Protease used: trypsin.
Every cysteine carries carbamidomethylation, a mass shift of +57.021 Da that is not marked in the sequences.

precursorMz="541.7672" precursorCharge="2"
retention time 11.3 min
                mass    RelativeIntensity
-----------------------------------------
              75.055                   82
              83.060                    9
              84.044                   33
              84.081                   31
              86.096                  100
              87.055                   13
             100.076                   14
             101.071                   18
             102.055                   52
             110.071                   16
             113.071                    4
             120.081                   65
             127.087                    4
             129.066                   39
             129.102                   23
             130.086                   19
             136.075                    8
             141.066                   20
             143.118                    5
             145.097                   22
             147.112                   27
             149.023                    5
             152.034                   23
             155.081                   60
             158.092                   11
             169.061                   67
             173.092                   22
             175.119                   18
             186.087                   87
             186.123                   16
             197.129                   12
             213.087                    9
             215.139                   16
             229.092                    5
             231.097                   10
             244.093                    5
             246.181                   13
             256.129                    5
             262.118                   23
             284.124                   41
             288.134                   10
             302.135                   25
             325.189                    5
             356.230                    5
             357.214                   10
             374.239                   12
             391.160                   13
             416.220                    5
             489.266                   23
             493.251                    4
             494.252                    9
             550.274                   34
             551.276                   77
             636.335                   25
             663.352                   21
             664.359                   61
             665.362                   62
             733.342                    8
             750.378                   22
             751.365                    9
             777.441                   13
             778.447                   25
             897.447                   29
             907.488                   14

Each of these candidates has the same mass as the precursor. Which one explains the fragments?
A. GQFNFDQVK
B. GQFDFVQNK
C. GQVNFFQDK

A, namely GQFNFDQVK. The b and y ions that match come to 8 for A, 4 for B and 3 for C.

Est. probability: 99%
Interpreted peaks:
- 186.087: b_2
- 169.061: b_2-NH3
- 120.081: immonium F
- 84.044: immonium Q-NH3
- 84.081: immonium K-NH3
- 897.447: y_7
- 147.112: y_1
- 636.335: y_5
- 129.102: y_1-H2O
- 489.266: y_4
- 750.378: y_6
- 130.086: y_1-NH3
- 101.071: immonium Q
- 87.055: immonium N
- 246.181: y_2
- 391.160: int FDQ
- 374.239: y_3
- 158.092: a_2
- 357.214: y_3-NH3
- 356.230: y_3-H2O